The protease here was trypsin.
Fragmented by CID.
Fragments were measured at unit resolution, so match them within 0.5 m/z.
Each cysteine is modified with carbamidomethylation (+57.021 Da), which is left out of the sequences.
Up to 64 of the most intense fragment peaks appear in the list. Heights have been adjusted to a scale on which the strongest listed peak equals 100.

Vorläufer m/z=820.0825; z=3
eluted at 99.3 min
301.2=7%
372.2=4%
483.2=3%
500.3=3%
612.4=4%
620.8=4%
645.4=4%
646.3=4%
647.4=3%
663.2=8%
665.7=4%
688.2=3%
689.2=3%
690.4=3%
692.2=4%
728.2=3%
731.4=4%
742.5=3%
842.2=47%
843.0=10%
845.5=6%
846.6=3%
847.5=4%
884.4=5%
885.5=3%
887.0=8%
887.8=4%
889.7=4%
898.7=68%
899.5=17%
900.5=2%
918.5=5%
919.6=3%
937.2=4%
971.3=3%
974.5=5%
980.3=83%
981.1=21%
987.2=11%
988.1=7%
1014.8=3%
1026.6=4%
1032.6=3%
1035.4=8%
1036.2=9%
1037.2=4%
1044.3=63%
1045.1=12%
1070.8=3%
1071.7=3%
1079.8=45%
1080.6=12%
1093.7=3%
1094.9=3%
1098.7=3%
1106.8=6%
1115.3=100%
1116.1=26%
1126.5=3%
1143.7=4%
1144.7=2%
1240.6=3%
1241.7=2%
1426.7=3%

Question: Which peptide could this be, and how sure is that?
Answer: TQAAQYIAANPGEVCPAKWTPGK 0.99

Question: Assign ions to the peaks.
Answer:
372.2,b4
483.2,b5-NH3
500.3,b5
645.4,b6-H2O
663.2,b6
842.2,y16^2+
847.5,b8
898.7,y17^2+
918.5,b9
919.6,b9 M+1
980.3,y18^2+
1026.6,y9-H2O
1032.6,b10
1044.3,y19^2+
1079.8,y20^2+ or b20^2+
1115.3,y21^2+
1143.7,y10
1144.7,y10 M+1
1426.7,y13

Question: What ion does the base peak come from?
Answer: The annotation at m/z 1115.3 is y21^2+, which stands for the last 21 residues (AAQYIAANPGEVCPAKWTPGK), charge 2+.

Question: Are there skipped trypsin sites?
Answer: 1 skipped, after K18.